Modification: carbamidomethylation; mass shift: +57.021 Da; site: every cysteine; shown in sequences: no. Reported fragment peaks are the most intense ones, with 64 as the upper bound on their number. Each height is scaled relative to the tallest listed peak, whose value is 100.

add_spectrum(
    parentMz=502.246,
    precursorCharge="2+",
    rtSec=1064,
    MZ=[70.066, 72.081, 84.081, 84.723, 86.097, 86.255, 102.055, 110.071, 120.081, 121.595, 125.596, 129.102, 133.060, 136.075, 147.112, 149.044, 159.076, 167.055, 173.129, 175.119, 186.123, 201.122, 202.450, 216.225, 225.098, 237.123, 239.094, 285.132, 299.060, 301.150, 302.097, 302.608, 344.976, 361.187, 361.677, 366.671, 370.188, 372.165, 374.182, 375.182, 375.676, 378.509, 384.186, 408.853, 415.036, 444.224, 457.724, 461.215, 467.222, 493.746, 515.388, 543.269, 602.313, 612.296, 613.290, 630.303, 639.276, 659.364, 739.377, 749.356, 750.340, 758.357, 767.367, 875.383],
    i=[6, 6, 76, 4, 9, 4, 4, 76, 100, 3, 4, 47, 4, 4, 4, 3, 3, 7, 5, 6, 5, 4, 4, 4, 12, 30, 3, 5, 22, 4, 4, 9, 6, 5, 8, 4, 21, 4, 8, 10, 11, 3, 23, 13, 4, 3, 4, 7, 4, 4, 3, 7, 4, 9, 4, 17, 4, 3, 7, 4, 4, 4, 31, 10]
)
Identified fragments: [(237.123, "y2"), (374.182, "y3"), (461.215, "y4"), (875.383, "y8"), (186.123, "b2"), (301.150, "b3"), (543.269, "b5"), (630.303, "b6"), (767.367, "b7"), (384.186, "b7²⁺"), (457.724, "b8²⁺"), (612.296, "b6-H2O"), (613.290, "b6-NH3"), (749.356, "b7-H2O"), (750.340, "b7-NH3"), (375.182, "b7-H2O²⁺"), (375.676, "b7-NH3²⁺"), (602.313, "a6"), (173.129, "internal IS-CO"), (201.122, "internal IS"), (225.098, "internal SH"), (285.132, "internal HF"), (302.097, "internal GDE"), (372.165, "internal SHF"), (467.222, "internal EISH"), (84.081, "immonium K-NH3"), (86.097, "immonium L/I"), (102.055, "immonium E"), (110.071, "immonium H"), (120.081, "immonium F")]
Peptide: KGDEISHFA
Reliability: high
Elemental formula: C44H66N12O15
Calculated monoisotopic mass: 1002.4771 Da
Backbone bonds with an ion: 7 of 8
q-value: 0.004
Source protein: Phosphatidylserine decarboxylase (ASPBRDRAFT_49221, A0A1L9U396)
Observed mass: 1002.477 Da
Order not shown by the fragments: E4-I5

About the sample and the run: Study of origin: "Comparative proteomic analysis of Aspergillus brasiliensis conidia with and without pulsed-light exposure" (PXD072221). The material is from Aspergillus brasiliensis CBS 101740. Experimental condition: strain: CBS 101740; material: conidia; treatment: untreated control; dose: 0 J/cm2. Protease for the digest: trypsin. Note that the instrument was Q Exactive HF.